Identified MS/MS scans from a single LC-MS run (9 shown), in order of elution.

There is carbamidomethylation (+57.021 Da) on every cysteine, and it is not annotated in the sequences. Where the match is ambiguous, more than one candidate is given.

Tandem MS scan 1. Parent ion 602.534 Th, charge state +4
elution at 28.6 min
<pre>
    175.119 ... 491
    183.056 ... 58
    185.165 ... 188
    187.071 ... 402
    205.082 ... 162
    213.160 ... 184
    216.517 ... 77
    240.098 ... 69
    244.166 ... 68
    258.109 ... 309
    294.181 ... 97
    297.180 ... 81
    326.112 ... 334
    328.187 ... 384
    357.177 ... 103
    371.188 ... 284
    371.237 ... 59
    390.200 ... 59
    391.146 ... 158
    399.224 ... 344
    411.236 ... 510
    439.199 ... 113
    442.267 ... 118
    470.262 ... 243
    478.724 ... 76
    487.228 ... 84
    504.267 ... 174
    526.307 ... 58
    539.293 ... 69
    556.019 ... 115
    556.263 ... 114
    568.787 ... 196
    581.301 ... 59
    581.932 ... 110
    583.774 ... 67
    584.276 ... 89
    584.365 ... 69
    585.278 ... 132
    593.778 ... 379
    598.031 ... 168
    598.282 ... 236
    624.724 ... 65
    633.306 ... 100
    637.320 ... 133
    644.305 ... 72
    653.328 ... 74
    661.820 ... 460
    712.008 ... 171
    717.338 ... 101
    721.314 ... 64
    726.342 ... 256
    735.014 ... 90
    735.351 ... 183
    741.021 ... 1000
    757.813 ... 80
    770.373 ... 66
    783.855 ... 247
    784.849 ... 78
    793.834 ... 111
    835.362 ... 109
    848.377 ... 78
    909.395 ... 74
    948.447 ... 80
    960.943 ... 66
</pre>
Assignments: 175.119 y1 +R, 297.180 y4^2 +VYR, 411.236 y6^2 +VE, 504.267 y8^2 +AD, 568.787 y9^2 +E, 633.306 y10^2 +E, 661.820 y11^2 +G, 726.342 y12^2 +E, 783.855 y13^2 +D, 848.377 y14^2 +E, 960.943 y16^2 +PK, 712.008 y18^3 +GR, 741.021 y19^3 +S, 556.019 y19^4, 187.071 b2 +GE, 487.228 b5 +SGR, 584.276 b6 +P, 478.724 b9^2 +KED, 793.834 b15^2, 717.338 y12-H2O^2, 598.031 p-H2O^4, 598.282 p-NH3^4, 328.187 int(VEV)
Peptide matches:
1. GESGRPKEDEGEEADVEVYRR (99%)

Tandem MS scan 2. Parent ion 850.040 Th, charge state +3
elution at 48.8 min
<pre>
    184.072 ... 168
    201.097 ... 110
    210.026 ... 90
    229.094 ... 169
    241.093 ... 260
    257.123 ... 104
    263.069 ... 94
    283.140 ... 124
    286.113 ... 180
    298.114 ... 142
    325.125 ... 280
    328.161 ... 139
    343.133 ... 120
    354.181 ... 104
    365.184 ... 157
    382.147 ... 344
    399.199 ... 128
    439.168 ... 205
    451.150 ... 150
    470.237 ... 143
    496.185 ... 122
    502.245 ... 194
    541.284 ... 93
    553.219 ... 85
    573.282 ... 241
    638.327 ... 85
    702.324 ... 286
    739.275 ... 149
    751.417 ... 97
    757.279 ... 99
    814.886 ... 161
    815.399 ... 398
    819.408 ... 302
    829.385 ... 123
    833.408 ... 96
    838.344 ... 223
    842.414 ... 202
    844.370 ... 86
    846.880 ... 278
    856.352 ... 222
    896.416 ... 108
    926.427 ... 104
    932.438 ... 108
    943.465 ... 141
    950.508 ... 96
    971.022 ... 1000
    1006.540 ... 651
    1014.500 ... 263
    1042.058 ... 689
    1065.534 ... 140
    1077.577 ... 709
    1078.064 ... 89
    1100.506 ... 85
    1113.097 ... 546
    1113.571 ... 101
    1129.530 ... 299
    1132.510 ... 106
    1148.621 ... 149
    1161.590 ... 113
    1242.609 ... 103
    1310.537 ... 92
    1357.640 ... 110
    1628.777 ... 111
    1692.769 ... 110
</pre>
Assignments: 365.184 y3 +M[Oxidation]AK, 502.245 y4 +H, 573.282 y5 +A, 702.324 y6 +E, 815.399 y7 +L, 943.465 y8 +Q, 1014.500 y9 +A, 1129.530 y10 +D, 1242.609 y11 +L, 1357.640 y12 +D, 1692.769 y15 +STM[Oxidation], 846.880 y15^2, 896.416 y16^2 +V, 229.094 b4, 286.113 b5 +G, 343.133 b6 +G, 757.279 b12, 856.352 b13 +V, 638.327 y6-CH4SO, 399.199 y7-H2O^2, 926.427 y8-NH3, 950.508 y9-CH4SO, 1065.534 y10-CH4SO, 814.886 y15-CH4SO^2, 325.125 b6-H2O, 382.147 b7-H2O, 439.168 b8-H2O, 496.185 b9-H2O, 553.219 b10-H2O, 739.275 b12-H2O, 838.344 b13-H2O, 201.097 a4, 844.370 p-NH3^3, 263.069 int(M[Oxidation]D), 451.150 int(STM[Oxidation]D)
Peptide matches:
1. GGGGGGGGGGDAVSTM[Oxidation]DLDAQLEAHM[Oxidation]AK (99%)

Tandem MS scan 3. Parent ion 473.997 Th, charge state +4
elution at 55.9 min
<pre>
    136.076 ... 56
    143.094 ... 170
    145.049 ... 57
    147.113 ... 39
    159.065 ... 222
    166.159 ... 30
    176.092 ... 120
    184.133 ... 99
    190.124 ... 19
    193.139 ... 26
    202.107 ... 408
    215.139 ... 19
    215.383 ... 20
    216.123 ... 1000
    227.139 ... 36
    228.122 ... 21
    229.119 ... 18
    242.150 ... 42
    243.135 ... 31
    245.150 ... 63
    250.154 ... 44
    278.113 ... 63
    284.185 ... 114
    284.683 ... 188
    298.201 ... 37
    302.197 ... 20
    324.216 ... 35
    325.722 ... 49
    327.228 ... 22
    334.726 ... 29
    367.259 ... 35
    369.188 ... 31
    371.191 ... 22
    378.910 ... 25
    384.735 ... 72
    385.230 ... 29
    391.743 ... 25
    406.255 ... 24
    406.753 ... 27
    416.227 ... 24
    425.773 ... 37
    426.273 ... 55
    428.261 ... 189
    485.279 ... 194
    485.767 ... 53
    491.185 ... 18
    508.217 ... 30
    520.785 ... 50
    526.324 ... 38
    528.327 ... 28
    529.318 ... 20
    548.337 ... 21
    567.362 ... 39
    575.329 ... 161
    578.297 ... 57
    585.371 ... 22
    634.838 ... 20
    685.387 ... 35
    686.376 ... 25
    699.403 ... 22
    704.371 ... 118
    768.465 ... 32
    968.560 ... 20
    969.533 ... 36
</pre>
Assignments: 147.113 y1 +K, 969.533 y8, 520.785 y9^2 +A, 578.297 y10^2 +D, 634.838 y11^2 +I, 278.113 b2 +YN, 508.217 b4-H2O, 136.076 immonium Y
Peptide matches:
1. YNFTVIDAPGHRDFIK (90%)

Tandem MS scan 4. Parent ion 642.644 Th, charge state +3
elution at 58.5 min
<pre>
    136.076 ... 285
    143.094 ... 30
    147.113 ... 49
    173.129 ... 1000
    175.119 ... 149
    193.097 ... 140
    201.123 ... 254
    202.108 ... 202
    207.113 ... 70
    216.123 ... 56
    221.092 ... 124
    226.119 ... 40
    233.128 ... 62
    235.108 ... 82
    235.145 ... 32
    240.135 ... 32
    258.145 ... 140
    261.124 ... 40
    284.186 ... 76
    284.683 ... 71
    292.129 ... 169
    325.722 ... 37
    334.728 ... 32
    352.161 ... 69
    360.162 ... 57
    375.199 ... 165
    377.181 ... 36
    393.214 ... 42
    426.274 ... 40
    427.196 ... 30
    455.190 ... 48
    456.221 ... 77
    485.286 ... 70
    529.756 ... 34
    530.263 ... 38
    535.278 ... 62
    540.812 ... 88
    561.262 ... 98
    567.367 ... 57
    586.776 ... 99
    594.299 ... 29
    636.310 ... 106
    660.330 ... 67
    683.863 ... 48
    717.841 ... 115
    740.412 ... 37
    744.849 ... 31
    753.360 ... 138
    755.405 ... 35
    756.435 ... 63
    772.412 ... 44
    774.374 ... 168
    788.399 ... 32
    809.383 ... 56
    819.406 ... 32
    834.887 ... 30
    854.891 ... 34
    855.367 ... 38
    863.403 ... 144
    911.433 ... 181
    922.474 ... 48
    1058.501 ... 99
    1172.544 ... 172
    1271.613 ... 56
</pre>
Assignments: 175.119 y1 +R, 375.199 y3 +AE, 561.262 y5 +AD, 660.330 y6 +V, 774.374 y7 +N, 911.433 y8 +H, 456.221 y8^2, 1058.501 y9 +F, 529.756 y9^2, 1172.544 y10 +N, 586.776 y10^2, 1271.613 y11 +V, 636.310 y11^2, 717.841 y12^2 +Y, 753.360 y13^2 +A, 834.887 y14^2 +Y, 863.403 y15^2 +G, 201.123 b2 +SL, 258.145 b3 +G, 744.849 y13-NH3^2, 854.891 y15-NH3^2, 240.135 b3-H2O, 173.129 a2, 193.097 int(GY-CO), 207.113 int(YA-CO), 221.092 int(GY), 235.108 int(YA), 292.129 int(GYA), 377.181 int(YVN), 455.190 int(GYAY), 136.076 immonium Y
Peptide matches:
1. SLGYAYVNFHNVADAER (99%)

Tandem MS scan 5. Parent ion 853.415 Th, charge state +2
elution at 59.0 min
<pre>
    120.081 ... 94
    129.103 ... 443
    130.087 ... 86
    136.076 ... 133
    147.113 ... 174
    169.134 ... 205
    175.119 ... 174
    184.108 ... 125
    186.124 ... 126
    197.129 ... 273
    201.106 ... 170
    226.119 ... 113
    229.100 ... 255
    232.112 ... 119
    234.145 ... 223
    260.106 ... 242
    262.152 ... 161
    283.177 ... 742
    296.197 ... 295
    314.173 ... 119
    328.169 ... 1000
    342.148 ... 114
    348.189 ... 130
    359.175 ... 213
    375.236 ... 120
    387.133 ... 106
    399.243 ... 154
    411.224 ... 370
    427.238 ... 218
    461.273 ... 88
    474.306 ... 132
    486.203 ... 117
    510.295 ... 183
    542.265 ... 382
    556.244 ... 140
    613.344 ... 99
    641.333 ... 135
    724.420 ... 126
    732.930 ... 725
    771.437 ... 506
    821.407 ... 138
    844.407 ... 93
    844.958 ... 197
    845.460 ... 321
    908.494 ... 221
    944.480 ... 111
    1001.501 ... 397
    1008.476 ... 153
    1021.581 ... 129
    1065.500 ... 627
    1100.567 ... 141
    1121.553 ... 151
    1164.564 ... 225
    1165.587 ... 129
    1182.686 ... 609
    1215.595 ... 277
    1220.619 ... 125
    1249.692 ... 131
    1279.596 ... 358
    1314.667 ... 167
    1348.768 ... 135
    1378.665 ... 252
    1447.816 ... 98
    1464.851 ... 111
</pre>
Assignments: 175.119 y1 +R, 262.152 y2 +S, 375.236 y3 +I, 474.306 y4 +V, 1008.476 y9, 1065.500 y10 +G, 1164.564 y11 +V, 1279.596 y12 +D, 1378.665 y13 +V, 229.100 b2 +MP, 328.169 b3 +V, 427.238 b4 +V, 542.265 b5 +D, 641.333 b6 +V, 944.480 y9-CH4SO, 1001.501 y10-CH4SO, 1100.567 y11-CH4SO, 1215.595 y12-CH4SO, 1314.667 y13-CH4SO, 201.106 a2, 399.243 a4, 844.407 p-H2O^2, 296.197 int(PVV), 314.173 int(VVD), 411.224 int(PVVD), 510.295 int(PVVDV)
Peptide matches:
1. MPVVDVGGSQM[Oxidation]DVISR (99%)
Further peaks fit a co-eluting peptide: QMVVDIIHPGVANVSK (2+), giving 147.113 y1, 234.145 y2, 260.106 b2, 359.175 b3, 771.437 y8, 908.494 y9, 1021.581 y10, 1249.692 y12, 1348.768 y13

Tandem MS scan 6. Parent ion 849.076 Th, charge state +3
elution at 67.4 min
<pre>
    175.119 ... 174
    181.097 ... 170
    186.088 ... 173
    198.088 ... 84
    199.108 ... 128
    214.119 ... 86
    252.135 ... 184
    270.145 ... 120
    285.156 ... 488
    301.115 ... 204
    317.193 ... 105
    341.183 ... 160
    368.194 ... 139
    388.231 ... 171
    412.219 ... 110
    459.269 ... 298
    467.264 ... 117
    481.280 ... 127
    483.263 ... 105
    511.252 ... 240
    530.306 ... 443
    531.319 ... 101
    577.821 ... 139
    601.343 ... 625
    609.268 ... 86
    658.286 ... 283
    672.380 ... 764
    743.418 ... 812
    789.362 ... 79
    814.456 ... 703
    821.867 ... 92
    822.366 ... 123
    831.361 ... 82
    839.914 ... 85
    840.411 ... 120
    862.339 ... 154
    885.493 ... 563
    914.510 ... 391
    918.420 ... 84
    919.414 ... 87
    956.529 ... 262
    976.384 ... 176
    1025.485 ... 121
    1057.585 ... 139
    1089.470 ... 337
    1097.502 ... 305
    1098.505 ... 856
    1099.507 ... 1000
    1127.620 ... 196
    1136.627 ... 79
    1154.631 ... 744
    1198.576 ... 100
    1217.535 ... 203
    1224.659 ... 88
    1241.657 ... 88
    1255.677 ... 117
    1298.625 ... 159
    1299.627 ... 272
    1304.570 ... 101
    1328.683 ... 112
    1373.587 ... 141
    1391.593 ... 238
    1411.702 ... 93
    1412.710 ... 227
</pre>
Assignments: 175.119 y1 +R, 317.193 y3 +AA, 388.231 y4 +A, 459.269 y5 +A, 530.306 y6 +A, 601.343 y7 +A, 672.380 y8 +A, 743.418 y9 +A, 814.456 y10 +A, 885.493 y11 +A, 956.529 y12 +A, 1057.585 y13 +T, 1154.631 y14 +P, 577.821 y14^2, 1241.657 y15 +S, 1328.683 y16 +S, 186.088 b3 +AGG, 301.115 b4 +D, 511.252 b6 +PI, 658.286 b7 +M[Oxidation], 862.339 b9 +GM[Oxidation], 976.384 b11 +GG, 1089.470 b12 +I, 1217.535 b13 +Q, 1304.570 b14 +S, 1391.593 b15 +S, 1136.627 y14-H2O, 1373.587 b15-H2O, 181.097 int(PT-H2O), 199.108 int(PT), 214.119 int(AAA), 252.135 int(PTA-H2O), 270.145 int(PTA), 285.156 int(AAAA), 341.183 int(PTAA), 412.219 int(PTAAA)
Peptide matches:
1. AGGDPIM[Oxidation]GM[Oxidation]GGIQSSPTAAAAAAAAAAAR (99%)

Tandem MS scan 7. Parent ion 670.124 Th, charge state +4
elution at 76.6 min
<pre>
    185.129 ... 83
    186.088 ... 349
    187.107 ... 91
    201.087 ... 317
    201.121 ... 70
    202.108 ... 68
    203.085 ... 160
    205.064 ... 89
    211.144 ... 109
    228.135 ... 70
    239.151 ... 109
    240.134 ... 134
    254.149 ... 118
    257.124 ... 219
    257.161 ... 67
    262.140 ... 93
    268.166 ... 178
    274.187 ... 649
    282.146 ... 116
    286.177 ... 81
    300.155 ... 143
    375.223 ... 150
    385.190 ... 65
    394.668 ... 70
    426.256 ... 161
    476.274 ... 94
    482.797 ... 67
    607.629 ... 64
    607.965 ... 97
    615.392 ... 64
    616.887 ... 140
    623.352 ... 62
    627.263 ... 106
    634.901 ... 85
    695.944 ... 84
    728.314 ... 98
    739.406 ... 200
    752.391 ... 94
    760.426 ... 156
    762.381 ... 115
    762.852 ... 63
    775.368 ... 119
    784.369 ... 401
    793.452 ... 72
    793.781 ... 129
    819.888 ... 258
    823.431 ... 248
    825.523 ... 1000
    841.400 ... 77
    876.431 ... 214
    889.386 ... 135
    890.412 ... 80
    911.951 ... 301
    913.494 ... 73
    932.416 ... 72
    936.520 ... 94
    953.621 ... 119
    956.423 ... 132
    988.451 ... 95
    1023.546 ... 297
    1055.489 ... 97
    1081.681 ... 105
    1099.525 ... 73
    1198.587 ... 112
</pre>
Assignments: 274.187 y2 +VR, 615.392 y5 +IID, 825.523 y7 +PI, 953.621 y8 +K, 1081.681 y9 +Q, 695.944 y12^2 +PIV, 760.426 y20^3, 793.452 y21^3 +V, 201.087 b2 +EA, 300.155 b3 +V, 257.161 y2-NH3, 282.146 b3-H2O, 1023.546 b19-NH3^2, 793.781 y21^3 iso1
Peptide matches:
1. EAVVGEGTHFM[Oxidation]IPIVQKPIIIDVR (90%)

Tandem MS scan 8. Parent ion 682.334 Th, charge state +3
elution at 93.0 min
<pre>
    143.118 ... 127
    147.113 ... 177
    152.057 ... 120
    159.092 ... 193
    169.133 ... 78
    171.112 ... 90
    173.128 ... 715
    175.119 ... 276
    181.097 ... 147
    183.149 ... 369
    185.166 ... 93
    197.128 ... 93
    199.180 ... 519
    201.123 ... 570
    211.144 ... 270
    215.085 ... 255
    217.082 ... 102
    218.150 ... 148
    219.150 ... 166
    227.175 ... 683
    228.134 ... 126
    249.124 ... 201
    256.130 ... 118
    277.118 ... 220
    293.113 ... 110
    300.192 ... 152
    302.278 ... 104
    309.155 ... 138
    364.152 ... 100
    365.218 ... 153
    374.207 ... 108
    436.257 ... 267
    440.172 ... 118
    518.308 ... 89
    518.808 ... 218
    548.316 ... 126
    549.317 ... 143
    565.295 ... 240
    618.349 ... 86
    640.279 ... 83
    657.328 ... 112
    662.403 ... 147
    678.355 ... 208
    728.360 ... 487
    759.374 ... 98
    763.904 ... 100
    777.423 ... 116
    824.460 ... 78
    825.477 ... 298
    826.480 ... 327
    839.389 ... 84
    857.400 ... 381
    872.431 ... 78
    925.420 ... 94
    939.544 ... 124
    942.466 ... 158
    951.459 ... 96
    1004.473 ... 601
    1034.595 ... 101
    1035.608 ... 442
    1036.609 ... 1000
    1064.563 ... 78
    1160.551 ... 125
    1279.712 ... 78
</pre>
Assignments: 147.113 y1 +K, 218.150 y2 +A, 365.218 y3 +F, 436.257 y4 +A, 565.295 y5 +E, 728.360 y6 +Y, 857.400 y7 +E, 1004.473 y8 +F, 1160.551 y10 +GV, 201.123 b2 +TV, 300.192 b3 +V, 657.328 b6 +WNG, 839.389 y7-H2O, 925.420 b9-NH3, 173.128 a2, 364.152 int(YEA), 159.092 immonium W
Peptide matches:
1. TVVWNGPMGVFEYEAFAK (99%)

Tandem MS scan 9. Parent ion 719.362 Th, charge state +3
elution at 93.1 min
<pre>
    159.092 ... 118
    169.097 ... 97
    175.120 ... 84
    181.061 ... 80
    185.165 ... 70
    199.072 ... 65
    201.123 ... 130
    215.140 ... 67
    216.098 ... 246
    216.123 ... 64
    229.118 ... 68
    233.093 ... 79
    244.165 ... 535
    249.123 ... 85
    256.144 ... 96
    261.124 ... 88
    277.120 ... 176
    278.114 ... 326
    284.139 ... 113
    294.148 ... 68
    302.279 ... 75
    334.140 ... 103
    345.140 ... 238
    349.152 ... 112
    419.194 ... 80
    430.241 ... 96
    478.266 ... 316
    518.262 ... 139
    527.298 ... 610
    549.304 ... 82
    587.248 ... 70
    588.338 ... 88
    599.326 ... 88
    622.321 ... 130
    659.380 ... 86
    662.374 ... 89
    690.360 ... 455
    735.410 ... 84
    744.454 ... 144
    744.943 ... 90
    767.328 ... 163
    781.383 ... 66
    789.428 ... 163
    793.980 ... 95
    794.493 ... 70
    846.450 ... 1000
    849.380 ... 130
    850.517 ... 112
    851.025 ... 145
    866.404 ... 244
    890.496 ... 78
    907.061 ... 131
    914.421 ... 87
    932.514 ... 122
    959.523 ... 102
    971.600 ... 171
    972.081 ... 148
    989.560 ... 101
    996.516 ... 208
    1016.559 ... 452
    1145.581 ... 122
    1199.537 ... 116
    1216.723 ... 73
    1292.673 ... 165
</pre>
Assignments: 294.148 y2 +M[Oxidation]K, 622.321 y5 +SQL, 735.410 y6 +L, 996.516 y9 +GGF, 914.421 b10, 277.120 y2-NH3, 518.262 y4-NH3, 932.514 y9-CH4SO, 185.165 a2
Peptide matches:
1. LVDTNGAGDAFVGGFLSQLM[Oxidation]K (90%)
Further peaks fit a co-eluting peptide: YNAPASYVFEGIGVYPWPK (3+), giving 244.165 y2, 278.114 b2, 349.152 b3, 527.298 y4, 690.360 y5, 789.428 y6, 846.450 y7, 866.404 b8, 1016.559 y9, 1199.537 b11, 1292.673 y11

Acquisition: The specimen is from Ectocarpus siliculosus. Histones acid-extracted from isolated nuclei, TCA-precipitated, separated on 14% SDS-PAGE; bands excised and digested with trypsin/LysC (or chymotrypsin, ArgC, elastase); nanoLC-MS/MS on Q Exactive HF-X or TripleTOF 6600, Mascot search. The sample: strain: Ec32; material: histones from isolated nuclei; extract: acid-extracted histones, SDS-PAGE gel band, protease digest. Digestion was done with trypsin. Fragmentation by HCD; spectra measured on Q Exactive HF-X.